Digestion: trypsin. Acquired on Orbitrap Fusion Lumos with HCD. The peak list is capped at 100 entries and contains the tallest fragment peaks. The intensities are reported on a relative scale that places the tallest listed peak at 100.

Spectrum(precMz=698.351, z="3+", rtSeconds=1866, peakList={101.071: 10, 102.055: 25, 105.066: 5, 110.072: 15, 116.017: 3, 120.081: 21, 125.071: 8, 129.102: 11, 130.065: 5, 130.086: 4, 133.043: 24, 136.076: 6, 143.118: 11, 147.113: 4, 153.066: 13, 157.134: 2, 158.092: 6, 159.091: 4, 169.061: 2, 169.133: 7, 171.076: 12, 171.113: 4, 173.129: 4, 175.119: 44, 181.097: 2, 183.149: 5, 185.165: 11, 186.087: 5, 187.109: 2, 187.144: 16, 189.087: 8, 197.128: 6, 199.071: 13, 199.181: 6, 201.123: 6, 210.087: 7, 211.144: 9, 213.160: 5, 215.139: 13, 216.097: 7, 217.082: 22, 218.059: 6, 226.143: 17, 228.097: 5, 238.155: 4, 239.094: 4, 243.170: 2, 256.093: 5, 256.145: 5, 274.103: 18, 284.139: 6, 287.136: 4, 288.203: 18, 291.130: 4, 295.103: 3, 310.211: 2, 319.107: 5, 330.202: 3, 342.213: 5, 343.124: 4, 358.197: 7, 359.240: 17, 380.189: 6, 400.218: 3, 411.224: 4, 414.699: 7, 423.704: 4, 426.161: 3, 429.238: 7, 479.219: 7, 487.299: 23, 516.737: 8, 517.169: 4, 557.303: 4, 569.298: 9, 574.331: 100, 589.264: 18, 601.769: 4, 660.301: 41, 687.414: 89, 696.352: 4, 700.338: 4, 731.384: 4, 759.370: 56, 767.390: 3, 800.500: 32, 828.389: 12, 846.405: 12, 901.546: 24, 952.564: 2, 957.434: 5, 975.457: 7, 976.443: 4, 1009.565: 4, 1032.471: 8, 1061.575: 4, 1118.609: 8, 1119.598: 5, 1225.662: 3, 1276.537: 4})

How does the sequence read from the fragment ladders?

The precursor is at m/z 698.351, its charge is 3+, and its neutral mass is 2092.031 Da.

The y ions, taken from the C-terminus, build up from water plus a proton (19.018):
y1 175.119: +156.101 = R
y2 288.203: +113.084 = L/I
y3 359.240: +71.037 = A
y4 487.299: +128.059 = Q
y5 574.331: +87.032 = S
y6 687.414: +113.083 = L/I
y7 800.500: +113.086 = L/I
y8 901.546: +101.046 = T
y9 1061.575: +160.029 = C(+57.02)
y10 1118.609: +57.034 = G
Intact peptide (MH+) less the final y ion: 974.43 = residues not identified by this step

b series, N-terminal residue first, counted from a proton (1.007):
b? 660.301: +659.294 = residues not identified by this step
b? 759.370: +99.069 = V
b? 846.405: +87.035 = S
b? 1032.471: +186.066 = possibly W, or A + D, or E + G (order not shown)

The complement of y 1118.609 lies 129.03 from b 846.405: E

Sequence with mass gaps: <659.294>VSEGC(+57.02)TLLSQALR. L = Leu or Ile.

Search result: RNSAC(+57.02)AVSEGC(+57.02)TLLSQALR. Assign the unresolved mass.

The gap of 659.294 is RNSAC(+57.02)A, calculated 659.281.
Calculated mass 2092.015 Da; observed 2092.031 Da.

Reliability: 0.90
Labelled peaks:
101.071,Q immonium
102.055,E immonium
133.043,C(cam) immonium
143.118,internal AV-CO
158.092,y1-NH3
171.113,internal AV
173.129,internal LS-CO
175.119,y1
187.109,internal VS
187.144,internal TL-CO
189.087,internal SE-CO
197.128,internal TL-H2O
199.071,internal SE-H2O
201.123,internal LS
215.139,internal TL
216.097,internal SQ
217.082,internal SE
218.059,internal GC(+57.02)
256.093,internal SEG-H2O
274.103,internal SEG
287.136,internal SQA
288.203,y2
319.107,internal SAC(+57.02)
342.213,y3-NH3
359.240,y3
380.189,b7++
400.218,internal LSQA
414.699,b8-H2O++
423.704,b8++
479.219,b9-H2O++
487.299,y4
516.737,b10++
557.303,y5-NH3
574.331,y5
660.301,b6
687.414,y6
759.370,b7
800.500,y7
828.389,b8-H2O
846.405,b8
901.546,y8
957.434,b9-H2O
1032.471,b10
1061.575,y9
1118.609,y10